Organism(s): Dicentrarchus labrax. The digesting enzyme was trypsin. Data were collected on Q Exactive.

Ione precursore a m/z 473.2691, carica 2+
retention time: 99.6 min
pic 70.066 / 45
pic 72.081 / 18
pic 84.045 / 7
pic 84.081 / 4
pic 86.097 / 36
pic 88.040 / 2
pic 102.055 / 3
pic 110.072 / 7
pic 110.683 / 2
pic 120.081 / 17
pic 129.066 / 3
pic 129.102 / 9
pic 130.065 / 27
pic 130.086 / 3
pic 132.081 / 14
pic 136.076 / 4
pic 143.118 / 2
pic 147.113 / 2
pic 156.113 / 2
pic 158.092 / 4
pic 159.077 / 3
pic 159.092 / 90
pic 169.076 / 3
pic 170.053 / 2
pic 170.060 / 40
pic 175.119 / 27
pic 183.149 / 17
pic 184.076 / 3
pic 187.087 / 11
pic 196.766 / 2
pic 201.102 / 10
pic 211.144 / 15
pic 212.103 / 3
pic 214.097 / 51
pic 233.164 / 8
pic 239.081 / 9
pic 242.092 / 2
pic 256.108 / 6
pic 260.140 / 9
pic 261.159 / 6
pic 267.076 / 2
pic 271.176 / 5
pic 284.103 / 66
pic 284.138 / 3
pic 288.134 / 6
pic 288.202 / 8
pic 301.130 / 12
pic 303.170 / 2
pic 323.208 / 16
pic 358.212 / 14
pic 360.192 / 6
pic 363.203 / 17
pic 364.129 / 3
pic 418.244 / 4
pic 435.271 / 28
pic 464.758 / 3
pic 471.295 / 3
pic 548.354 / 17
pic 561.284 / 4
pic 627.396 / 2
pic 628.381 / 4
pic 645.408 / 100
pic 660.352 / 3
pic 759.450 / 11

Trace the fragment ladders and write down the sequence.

The precursor, m/z 473.2691 with charge state 2+, has neutral mass 944.524 Da.

y series, C-terminal residue first, counted from water plus a proton (19.018):
y1 175.119: +156.101 = R
y2 288.202: +113.083 = L/I
y3 435.271: +147.069 = F
y4 548.354: +113.083 = L/I
y5 645.408: +97.054 = P
y6 759.450: +114.042 = N
Interval from the last y ion to the full peptide (MH+): 186.08 = W

The assignment is WNPLFIR, and calculation gives its mass as 944.523 Da. The ladders do not distinguish L from I.

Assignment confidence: 0.99
Assignments: 645.41 y5 | 159.09 immonium W | 284.10 b2-NH3 | 70.07 immonium P | 86.10 immonium L/I | 435.27 y3 | 175.12 y1 | 120.08 immonium F | 183.15 internal-PL-CO | 548.35 y4 | 323.21 y5²⁺ | 211.14 internal-PL | 358.21 internal-PLF | 301.13 b2 | 759.45 y6 | 288.20 y2 | 233.16 internal-LF-CO | 261.16 internal-LF | 271.18 y2-NH3 | 418.24 y3-NH3 | 628.38 y5-NH3 | 158.09 y1-NH3 | 212.10 internal-NP | 464.76 precursor-NH3²⁺ | 471.30 internal-PLFI